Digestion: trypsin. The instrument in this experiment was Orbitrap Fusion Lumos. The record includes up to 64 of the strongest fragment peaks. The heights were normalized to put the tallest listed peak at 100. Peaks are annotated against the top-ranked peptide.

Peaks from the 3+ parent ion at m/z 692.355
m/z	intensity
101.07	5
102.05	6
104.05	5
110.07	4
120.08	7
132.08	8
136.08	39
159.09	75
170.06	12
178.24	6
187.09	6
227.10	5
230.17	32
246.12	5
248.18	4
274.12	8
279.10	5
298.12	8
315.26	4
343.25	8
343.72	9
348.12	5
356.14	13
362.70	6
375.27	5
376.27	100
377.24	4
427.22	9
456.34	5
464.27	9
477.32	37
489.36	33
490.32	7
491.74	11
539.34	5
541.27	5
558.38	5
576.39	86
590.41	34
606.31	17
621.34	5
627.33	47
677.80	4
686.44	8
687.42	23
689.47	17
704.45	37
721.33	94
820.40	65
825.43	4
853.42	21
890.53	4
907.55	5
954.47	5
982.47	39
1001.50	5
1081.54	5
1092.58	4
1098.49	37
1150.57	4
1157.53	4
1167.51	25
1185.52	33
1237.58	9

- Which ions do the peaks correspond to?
  376.27	y1
489.36	y2
576.39	y3
704.45	y4
890.53	y5
1092.58	y7
606.31	b3
721.33	b4
820.40	b5
1098.49	b7
1185.52	b8
558.38	y3-H2O
686.44	y4-H2O
687.42	y4-NH3
343.72	y4-H2O^2+
1167.51	b8-H2O
1157.53	a8
246.12	internal SW-CO
274.12	internal SW
279.10	internal YD
101.07	immonium Q
120.08	immonium F
136.08	immonium Y
159.09	immonium W
230.17	cleaved tag

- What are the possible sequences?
  #1 [TMT6plex]-NFDDVYDSWQSIK[TMT6plex] | confident, 99%
Looks chimeric with: [TMT6plex]-SFYPEEVSSMVLTK[TMT6plex], charge 3, m/z 692.38; its peaks: b2 464.27, y2 477.32, y3 590.41, b3 627.33, y4 689.47, b5 853.42, y6 907.55, b6 982.47, b7 1081.54